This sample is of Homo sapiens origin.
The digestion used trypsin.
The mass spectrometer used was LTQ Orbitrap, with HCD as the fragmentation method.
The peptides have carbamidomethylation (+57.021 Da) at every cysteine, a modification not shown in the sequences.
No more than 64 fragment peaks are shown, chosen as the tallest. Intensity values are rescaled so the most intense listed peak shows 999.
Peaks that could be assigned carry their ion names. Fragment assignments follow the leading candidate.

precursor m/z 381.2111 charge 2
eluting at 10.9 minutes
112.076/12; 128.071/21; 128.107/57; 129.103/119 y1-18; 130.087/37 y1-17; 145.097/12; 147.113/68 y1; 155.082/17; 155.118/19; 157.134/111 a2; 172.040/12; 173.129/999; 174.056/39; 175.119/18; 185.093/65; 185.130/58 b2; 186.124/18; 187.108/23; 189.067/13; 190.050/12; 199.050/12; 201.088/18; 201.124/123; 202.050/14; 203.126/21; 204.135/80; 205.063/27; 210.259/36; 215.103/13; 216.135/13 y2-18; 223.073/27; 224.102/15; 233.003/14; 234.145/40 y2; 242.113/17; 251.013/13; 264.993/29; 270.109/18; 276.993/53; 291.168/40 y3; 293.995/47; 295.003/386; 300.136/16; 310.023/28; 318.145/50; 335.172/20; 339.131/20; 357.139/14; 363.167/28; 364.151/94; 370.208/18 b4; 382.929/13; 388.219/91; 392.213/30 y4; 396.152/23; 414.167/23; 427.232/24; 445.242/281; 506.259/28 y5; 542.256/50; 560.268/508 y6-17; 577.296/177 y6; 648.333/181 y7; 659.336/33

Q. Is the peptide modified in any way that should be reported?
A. The answer is no.

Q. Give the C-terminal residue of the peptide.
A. That is lysine (K).

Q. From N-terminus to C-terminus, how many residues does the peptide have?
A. A total of 8 residues.

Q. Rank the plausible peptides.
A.
1) LAANTGSK [high, 99%]